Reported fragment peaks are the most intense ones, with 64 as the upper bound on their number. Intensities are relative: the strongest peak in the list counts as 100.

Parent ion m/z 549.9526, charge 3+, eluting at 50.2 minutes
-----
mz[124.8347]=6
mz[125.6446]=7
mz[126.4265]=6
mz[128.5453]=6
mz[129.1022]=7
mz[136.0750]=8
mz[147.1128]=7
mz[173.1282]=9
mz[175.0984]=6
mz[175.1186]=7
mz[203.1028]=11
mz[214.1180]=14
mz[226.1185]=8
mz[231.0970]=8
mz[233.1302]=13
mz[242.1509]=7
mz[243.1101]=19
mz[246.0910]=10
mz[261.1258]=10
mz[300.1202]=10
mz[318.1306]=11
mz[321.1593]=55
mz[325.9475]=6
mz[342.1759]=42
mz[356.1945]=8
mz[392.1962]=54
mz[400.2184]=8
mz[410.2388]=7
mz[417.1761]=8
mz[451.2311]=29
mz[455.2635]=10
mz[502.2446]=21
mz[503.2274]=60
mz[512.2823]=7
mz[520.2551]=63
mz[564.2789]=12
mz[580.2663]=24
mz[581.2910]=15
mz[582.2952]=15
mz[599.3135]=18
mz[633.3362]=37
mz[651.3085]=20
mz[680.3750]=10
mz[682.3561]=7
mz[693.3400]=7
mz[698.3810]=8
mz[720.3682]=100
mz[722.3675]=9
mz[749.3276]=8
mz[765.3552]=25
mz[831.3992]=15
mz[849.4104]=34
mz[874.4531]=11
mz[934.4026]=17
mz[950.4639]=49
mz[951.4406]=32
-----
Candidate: VNQIGSVTESLQAC[+71.0371]K
Match probability: 0.60
Alternatives: VNQIGSVTESIQAC[+71.0371]K (0.25)
The sequence fits with Ile and with Leu.
Neutral mass: 1646.836 Da
Ion assignments for the leading candidate:
- 147.1128: y1 +K
- 321.1593: y2 +C[+71.0371]
- 392.1962: y3 +A
- 520.2551: y4 +Q
- 633.3362: y5 +L
- 720.3682: y6 +S
- 849.4104: y7 +E
- 950.4639: y8 +T
- 214.1180: b2 +VN
- 342.1759: b3 +Q
- 455.2635: b4 +I
- 512.2823: b5 +G
- 599.3135: b6 +S
- 698.3810: b7 +V
- 129.1022: y1-H2O
- 502.2446: y4-H2O
- 503.2274: y4-NH3
- 831.3992: y7-H2O
- 582.2952: b6-NH3
- 680.3750: b7-H2O
- 203.1028: TE-CO internal
- 231.0970: TE internal
- 242.1509: QI internal
- 243.1101: NQ internal
- 246.0910: AC[+71.0371] internal
- 300.1202: TES-H2O internal
- 318.1306: TES internal
- 356.1945: NQI internal
- 400.2184: SLQA internal

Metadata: Organism(s): Rattus norvegicus. The protease here was trypsin. These are HCD spectra acquired on Orbitrap Exploris 480.